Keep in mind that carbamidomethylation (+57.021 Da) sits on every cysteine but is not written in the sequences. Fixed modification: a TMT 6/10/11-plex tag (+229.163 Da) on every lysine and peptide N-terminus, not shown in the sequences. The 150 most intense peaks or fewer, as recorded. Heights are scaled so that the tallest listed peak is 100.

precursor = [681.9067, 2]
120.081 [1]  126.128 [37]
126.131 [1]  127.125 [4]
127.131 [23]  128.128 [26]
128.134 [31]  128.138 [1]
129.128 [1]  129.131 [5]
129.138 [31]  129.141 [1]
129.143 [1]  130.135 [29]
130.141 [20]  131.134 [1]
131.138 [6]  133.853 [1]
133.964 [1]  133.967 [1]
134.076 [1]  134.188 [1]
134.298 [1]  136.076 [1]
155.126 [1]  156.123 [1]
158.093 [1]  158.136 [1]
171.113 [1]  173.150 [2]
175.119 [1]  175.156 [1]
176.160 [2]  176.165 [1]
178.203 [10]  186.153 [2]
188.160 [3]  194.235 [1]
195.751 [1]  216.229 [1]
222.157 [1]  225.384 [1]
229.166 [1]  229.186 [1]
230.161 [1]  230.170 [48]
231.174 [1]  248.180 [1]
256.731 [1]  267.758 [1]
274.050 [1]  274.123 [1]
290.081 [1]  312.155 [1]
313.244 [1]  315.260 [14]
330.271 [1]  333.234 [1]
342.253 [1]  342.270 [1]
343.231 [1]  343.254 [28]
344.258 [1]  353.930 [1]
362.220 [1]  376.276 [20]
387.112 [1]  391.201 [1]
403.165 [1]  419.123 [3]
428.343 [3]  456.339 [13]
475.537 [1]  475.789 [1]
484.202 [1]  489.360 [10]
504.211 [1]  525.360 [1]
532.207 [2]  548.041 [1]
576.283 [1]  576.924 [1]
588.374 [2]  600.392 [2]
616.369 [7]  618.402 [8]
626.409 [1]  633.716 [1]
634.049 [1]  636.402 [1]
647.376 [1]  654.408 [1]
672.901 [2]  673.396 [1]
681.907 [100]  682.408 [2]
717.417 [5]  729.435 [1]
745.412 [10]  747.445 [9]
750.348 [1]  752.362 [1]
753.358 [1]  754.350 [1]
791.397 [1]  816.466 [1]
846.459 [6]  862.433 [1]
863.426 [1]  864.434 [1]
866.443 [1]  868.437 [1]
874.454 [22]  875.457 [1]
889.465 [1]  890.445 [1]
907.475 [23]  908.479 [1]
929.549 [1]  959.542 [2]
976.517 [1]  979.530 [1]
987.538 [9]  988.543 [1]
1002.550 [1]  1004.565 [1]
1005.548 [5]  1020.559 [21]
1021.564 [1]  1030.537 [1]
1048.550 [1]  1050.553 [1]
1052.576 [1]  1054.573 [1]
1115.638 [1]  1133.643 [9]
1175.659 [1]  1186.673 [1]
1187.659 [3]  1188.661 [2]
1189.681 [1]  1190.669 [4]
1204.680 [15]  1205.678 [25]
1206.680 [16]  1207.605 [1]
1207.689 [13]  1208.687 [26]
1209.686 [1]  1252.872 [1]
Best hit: LICEELK (fair); or LLCEELK (speculative)
What each peak is (top candidate): 681.91 is precursor^2+, 230.17 is intact tag, 126.13 is reporter ion, 128.13 is reporter ion, 129.14 is reporter ion, 130.14 is reporter ion, 343.25 is b(1), 128.13 is reporter ion, 127.13 is reporter ion, 907.48 is y(5), 874.45 is b(5), 1020.56 is y(6), 130.14 is reporter ion, 376.28 is y(1), 315.26 is a(1), 456.34 is b(2), 745.41 is b(4), 489.36 is y(2), 987.54 is b(6), 747.45 is y(4), 618.40 is y(3), 616.37 is b(3), 131.14 is reporter ion, 846.46 is a(5), 129.13 is reporter ion, 717.42 is a(4), 127.13 is reporter ion, 428.34 is a(2), 419.12 is int CEE, 672.90 is precursor-H2O^2+, 959.54 is a(6), 588.37 is a(3), 532.21 is int ICEE, 600.39 is y(3)-H2O, 682.41 is precursor^2+ isotope, 290.08 is int CE, 729.44 is y(4)-H2O, 403.17 is int ICE, 889.47 is y(5)-H2O, 875.46 is b(5) isotope, 1002.55 is y(6)-H2O, 274.12 is int IC, 908.48 is y(5) isotope, 1021.56 is y(6) isotope, 231.17 is intact tag isotope, 890.45 is y(5)-NH3, 344.26 is b(1) isotope, 128.14 is reporter ion, 988.54 is b(6) isotope, 126.13 is reporter ion, 129.14 is reporter ion, 129.13 is reporter ion, 131.13 is reporter ion, 129.14 is reporter ion

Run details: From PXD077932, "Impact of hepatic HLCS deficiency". Origin (species): Mus musculus. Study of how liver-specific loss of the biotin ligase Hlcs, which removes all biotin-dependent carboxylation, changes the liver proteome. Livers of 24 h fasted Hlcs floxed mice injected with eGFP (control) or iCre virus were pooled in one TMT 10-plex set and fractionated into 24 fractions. Recorded for this sample: run type: fraction series; material: liver; genotype: Hlcs floxed; time: 24 h fasted; tmt mix: eGFP-injected control and iCre-injected Hlcs liver knockout; fraction: 5. Cleavage enzyme: trypsin. How were the spectra acquired? On Orbitrap Fusion Lumos, using HCD.